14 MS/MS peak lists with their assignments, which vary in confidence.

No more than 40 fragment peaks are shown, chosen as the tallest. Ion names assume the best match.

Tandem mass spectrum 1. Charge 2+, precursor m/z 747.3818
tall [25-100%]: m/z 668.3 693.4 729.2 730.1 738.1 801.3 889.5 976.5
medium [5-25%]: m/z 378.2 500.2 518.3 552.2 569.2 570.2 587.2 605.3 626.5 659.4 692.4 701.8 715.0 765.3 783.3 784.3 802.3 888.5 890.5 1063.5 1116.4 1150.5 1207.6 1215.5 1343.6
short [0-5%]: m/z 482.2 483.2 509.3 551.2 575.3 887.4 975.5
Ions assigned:
378.2,y3
509.3,y4
693.4,y6
889.5,y8
976.5,y9
1063.5,y10
1150.5,y11
1207.6,y12
668.3,y13++
518.3,b6
605.3,b7
801.3,b9
1116.4,b12
1215.5,b13
1343.6,b14
659.4,y13-H2O++
500.2,b6-H2O
587.2,b7-H2O
783.3,b9-H2O
738.1,precursor-H2O++
802.3,b9 13C
890.5,y8 13C
Proposed sequence: SAQGSSSPVPSMVQK[+4.0251]
ID confidence: 0.99
Runners-up: none found
Formula: C61H100[2H]4N18O23S
Measured neutral mass: 1492.749 Da

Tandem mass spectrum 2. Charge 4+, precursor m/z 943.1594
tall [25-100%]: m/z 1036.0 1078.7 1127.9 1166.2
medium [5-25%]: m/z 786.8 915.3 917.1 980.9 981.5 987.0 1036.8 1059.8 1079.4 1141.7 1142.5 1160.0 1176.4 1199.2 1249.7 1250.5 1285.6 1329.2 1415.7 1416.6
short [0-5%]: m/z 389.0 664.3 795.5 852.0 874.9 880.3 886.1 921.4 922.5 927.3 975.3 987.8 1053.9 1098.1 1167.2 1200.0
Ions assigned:
795.5,y13++
852.0,y14++
1098.1,y18++
1141.7,y19++
1199.2,y20++
1249.7,y21++
1415.7,y25++
987.0,y26+++
1036.0,y27+++
1059.8,y28+++
1078.7,y29+++
1127.9,y30+++
1166.2,y31+++
389.0,b3
664.3,b6
921.4,b8-H2O
915.3,y24+++ or y8-H2O
Proposed sequence: SWDFGAFQSSSATDSSM[+15.9949]EEIFQHLMAYHQEASK with an M+1 precursor
ID confidence: 0.80
Runners-up: another sequence or form (prob. 0.20)
Measured neutral mass: 3768.608 Da (M+1 peak)

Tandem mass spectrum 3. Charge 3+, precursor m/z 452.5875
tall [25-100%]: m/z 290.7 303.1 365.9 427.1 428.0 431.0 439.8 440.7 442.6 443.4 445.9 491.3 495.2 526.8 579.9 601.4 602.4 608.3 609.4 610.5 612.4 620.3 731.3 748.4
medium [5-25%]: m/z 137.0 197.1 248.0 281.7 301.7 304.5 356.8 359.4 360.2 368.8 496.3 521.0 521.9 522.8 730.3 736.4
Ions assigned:
491.3,y4
620.3,y5
748.4,y6
431.0,y7++
495.2,b4
248.0,b4++
608.3,b5
304.5,b5++
736.4,b6
368.8,b6++
601.4,b10++
137.0,y1-H2O
301.7,y5-H2O++
731.3,y6-NH3
496.3,b4 13C
Proposed sequence: AR[+10.0083]QELQEAK[+8.0142]EK[+8.0142]
ID confidence: 0.99
Runners-up: none found
Formula: C37[13C]18H96N10[15N]8O20
Measured neutral mass: 1354.741 Da

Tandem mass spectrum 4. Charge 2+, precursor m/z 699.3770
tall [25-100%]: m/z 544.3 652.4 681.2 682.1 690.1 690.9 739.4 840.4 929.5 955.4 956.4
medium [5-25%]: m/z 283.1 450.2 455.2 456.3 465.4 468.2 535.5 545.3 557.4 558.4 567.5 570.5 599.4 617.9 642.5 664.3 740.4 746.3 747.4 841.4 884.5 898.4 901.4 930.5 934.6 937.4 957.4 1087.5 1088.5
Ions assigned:
456.3,y3
652.4,y5
739.4,y6
840.4,y7
955.4,y8
1087.5,y9
544.3,y9++
617.9,y10++
558.4,b4
746.3,b6
937.4,y8-H2O
535.5,y9-H2O++
283.1,a2
690.1,precursor-H2O++
740.4,y6 13C
747.4,b6 13C
841.4,y7 13C
956.4,y8 13C
1088.5,y9 13C
Proposed sequence: YFK[+4.0251]DTSPVFQR[+6.0201]
ID confidence: 0.99
Runners-up: none found
Formula: C59[13C]6H90[2H]4N16O18
Measured neutral mass: 1396.739 Da

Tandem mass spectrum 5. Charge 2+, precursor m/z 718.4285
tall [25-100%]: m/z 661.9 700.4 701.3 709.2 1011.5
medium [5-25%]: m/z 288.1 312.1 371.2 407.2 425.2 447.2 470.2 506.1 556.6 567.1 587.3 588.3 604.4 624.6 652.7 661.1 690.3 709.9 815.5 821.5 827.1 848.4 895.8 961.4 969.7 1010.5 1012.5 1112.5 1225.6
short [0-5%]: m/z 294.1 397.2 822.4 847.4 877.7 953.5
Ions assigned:
815.5,y7
1011.5,y9
506.1,y9++
1112.5,y10
1225.6,y11
661.9,y12++
425.2,b4
407.2,b4-H2O
397.2,a4
709.2,precursor-H2O++
1012.5,y9 13C
Proposed sequence: LPLTPVFEGLAFK[+4.0251]
ID confidence: 0.80
Runners-up: another sequence or form (prob. 0.20)
Measured neutral mass: 1434.842 Da

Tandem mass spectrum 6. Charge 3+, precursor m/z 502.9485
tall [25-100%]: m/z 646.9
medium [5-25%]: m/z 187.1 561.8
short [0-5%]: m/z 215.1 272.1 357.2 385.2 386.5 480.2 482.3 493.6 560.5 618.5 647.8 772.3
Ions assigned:
772.3,y6
561.8,y9++
618.5,y10++
646.9,y11++
215.1,b2
272.1,b3
385.2,b4
187.1,a2
Proposed sequence: TIGILTK[+8.0142]PDLM[+15.9949]DR[+10.0083]
ID confidence: 0.90
Runners-up: none found
Formula: C52[13C]12H113N11[15N]6O21S
Measured neutral mass: 1505.824 Da

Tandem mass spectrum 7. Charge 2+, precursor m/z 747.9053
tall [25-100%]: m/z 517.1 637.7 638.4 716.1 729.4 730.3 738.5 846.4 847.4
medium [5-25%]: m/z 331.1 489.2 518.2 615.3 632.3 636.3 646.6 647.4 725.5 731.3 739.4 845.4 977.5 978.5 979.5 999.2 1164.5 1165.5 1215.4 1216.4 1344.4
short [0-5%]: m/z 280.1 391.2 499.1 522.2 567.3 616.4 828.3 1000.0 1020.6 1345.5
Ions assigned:
280.1,y2
522.2,y4
636.3,y5
846.4,y7
978.5,y8
1164.5,y9
646.6,y10++
331.1,b3
517.1,b4
1215.4,b10
1344.4,b11
391.2,y3-H2O
828.3,y7-H2O
499.1,b4-H2O
632.3,b5-NH3
489.2,a4
738.5,precursor-H2O++
518.2,b4 13C
847.4,y7 13C
979.5,y8 13C
1165.5,y9 13C
1216.4,b10 13C
1345.5,b11 13C
Proposed sequence: SDQWK[+4.0251]PLNLEEK[+4.0251]
ID confidence: 0.99
Runners-up: none found
Formula: C66H95[2H]8N17O22
Measured neutral mass: 1493.796 Da

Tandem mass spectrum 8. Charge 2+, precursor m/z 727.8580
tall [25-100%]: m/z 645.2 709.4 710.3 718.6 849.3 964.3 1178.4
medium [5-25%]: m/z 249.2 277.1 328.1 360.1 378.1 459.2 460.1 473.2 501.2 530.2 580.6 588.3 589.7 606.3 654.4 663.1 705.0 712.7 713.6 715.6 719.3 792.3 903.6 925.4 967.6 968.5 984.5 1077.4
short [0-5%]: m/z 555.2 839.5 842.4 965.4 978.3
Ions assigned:
328.1,y2
459.2,y3
530.2,y4
645.2,y5
792.3,y6
849.3,y7
964.3,y8
1077.4,y9
1178.4,y10
589.7,y10++
277.1,b2
378.1,b3
606.3,b5
925.4,b8
360.1,b3-H2O
473.2,b4-H2O
588.3,b5-H2O
978.3,b9-H2O
249.2,a2
718.6,precursor-H2O++
965.4,y8 13C
Proposed sequence: YLTLDGFDAMFR[+6.0201]
ID confidence: 0.99
Runners-up: none found
Formula: C61[13C]6H97N15O19S
Measured neutral mass: 1453.701 Da

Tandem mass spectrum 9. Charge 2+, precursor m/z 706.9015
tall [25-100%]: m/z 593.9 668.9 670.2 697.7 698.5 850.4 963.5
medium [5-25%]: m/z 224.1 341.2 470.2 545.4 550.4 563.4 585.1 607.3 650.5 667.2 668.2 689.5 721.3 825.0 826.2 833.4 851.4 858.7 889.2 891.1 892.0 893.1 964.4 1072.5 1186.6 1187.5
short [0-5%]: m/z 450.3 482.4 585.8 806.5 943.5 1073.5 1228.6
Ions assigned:
341.2,y3
470.2,y4
607.3,y5
721.3,y6
850.4,y7
963.5,y8
482.4,y8++
550.4,y9++
1186.6,y10
593.9,y10++
650.5,y11++
450.3,b4
563.4,b5
806.5,b7
943.5,b8
1072.5,b9
1228.6,b11
833.4,y7-NH3
545.4,b5-H2O
697.7,precursor-H2O++
851.4,y7 13C
964.4,y8 13C
1073.5,b9 13C
1187.5,y10 13C
Proposed sequence: IISK[+8.0142]IENHEGVR[+10.0083]
ID confidence: 0.99
Runners-up: none found
Formula: C48[13C]12H103N13[15N]6O19
Measured neutral mass: 1411.788 Da

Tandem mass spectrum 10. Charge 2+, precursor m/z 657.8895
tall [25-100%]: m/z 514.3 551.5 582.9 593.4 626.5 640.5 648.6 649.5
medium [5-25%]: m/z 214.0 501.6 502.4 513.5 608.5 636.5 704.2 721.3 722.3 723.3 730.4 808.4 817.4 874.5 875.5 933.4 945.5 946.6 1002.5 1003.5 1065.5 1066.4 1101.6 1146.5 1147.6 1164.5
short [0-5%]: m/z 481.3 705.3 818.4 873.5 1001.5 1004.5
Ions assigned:
593.4,y5
730.4,y6
817.4,y7
874.5,y8
945.5,y9
1002.5,y10
501.6,y10++
1101.6,y11
551.5,y11++
608.5,y12++
214.0,b2
722.3,b8
933.4,b10
1065.5,b11
1164.5,b12
582.9,b12++
481.3,b6-NH3
704.2,b8-H2O
1146.5,b12-H2O
648.6,precursor-H2O++
723.3,b8 13C
818.4,y7 13C
875.5,y8 13C
946.6,y9 13C
1003.5,y10 13C
1066.4,b11 13C
Proposed sequence: VNVGAGSHPNK[+4.0251]VK[+4.0251]
ID confidence: 0.99
Runners-up: none found
Formula: C56H87[2H]8N19O17
Measured neutral mass: 1313.764 Da

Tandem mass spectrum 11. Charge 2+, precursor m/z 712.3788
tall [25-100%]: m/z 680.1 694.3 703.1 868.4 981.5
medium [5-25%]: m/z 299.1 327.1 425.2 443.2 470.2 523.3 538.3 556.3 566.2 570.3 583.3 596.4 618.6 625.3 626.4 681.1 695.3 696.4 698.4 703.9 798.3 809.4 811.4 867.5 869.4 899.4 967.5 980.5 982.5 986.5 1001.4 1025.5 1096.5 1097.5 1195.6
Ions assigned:
570.3,y5
698.4,y6
811.4,y7
868.4,y8
981.5,y9
443.2,b5
556.3,b6
1001.4,b10
327.1,b4-NH3
425.2,b5-H2O
538.3,b6-H2O
596.4,b7-NH3
703.1,precursor-H2O++
869.4,y8 13C
982.5,y9 13C
Proposed sequence: AGQSVIGLQM[+15.9949]GTNK[+4.0251]
ID confidence: 0.90
Runners-up: none found
Formula: C58H98[2H]4N18O21S
Measured neutral mass: 1422.743 Da

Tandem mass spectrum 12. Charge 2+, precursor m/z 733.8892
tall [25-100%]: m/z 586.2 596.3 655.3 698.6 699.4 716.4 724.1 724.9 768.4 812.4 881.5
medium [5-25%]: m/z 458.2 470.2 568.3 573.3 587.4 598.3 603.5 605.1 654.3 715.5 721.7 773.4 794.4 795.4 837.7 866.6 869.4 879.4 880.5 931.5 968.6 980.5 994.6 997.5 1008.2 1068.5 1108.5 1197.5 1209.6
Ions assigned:
470.2,y4
598.3,y5
655.3,y6
768.4,y7
881.5,y8
980.5,y9
1108.5,y10
1209.6,y11
698.6,y12++
586.2,b5
699.4,b6
812.4,b7
869.4,b8
997.5,b9
1068.5,b10
1197.5,b11
568.3,b5-H2O
794.4,b7-H2O
724.9,precursor-H2O++
Proposed sequence: AWTQVLLGQAEDK[+8.0142]
ID confidence: 0.99
Runners-up: none found
Formula: C59[13C]6H103N15[15N]2O21
Measured neutral mass: 1465.764 Da

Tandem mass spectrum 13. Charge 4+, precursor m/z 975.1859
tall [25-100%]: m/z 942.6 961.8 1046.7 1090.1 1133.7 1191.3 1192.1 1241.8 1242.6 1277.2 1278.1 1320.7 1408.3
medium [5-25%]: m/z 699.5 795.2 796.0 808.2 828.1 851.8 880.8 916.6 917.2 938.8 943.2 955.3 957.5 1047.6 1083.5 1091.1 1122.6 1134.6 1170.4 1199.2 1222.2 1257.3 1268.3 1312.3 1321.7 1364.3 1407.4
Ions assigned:
916.6,y15++
1046.7,y17++
1090.1,y18++
1133.7,y19++
1191.3,y20++
1241.8,y21++
828.1,y21+++
1277.2,y22++
1320.7,y23++
880.8,y23+++
1364.3,y24++
1407.4,y25++
938.8,y25+++
808.2,b7
955.3,b8
1083.5,b9
1170.4,b10
1257.3,b11
699.5,y6 or b13-H2O++
851.8,y22+++ or y14++
Proposed sequence: KSW[+15.9949]DFGAFQSSSATDSSMEEIFQHLMAYHQEASK with an M+1 precursor
ID confidence: 0.65
Runners-up: KSWDFGAFQSSSATDSSM[+15.9949]EEIFQHLMAYHQEASK with an M+1 precursor (prob. 0.15); KSWDFGAFQSSSATDSSMEEIFQHLM[+15.9949]AYHQEASK with an M+1 precursor (prob. 0.05)
Measured neutral mass: 3896.714 Da (M+1 peak)

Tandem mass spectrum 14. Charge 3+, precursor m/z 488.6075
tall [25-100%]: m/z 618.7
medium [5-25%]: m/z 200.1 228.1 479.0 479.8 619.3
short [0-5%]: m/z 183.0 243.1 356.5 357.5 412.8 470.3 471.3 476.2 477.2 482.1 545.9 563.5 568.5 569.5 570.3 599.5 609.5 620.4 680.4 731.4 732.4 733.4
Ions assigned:
618.7,y10++
228.1,b2
412.8,b7++
470.3,b4-H2O
471.3,b4-NH3
200.1,a2
Proposed sequence: NLPYK[+8.0142]VTQDELK[+8.0142]
ID confidence: 0.75
Runners-up: another sequence or form (prob. 0.25)
Measured neutral mass: 1462.801 Da

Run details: Organism of origin: Homo sapiens. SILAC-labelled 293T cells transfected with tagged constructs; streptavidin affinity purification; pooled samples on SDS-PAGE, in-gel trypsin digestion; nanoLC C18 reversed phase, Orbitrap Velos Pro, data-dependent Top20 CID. The digest was prepared with trypsin. The mass spectrometer used for acquisition was LTQ Orbitrap Velos. Fragments were measured at unit resolution, so match them within 0.5 m/z.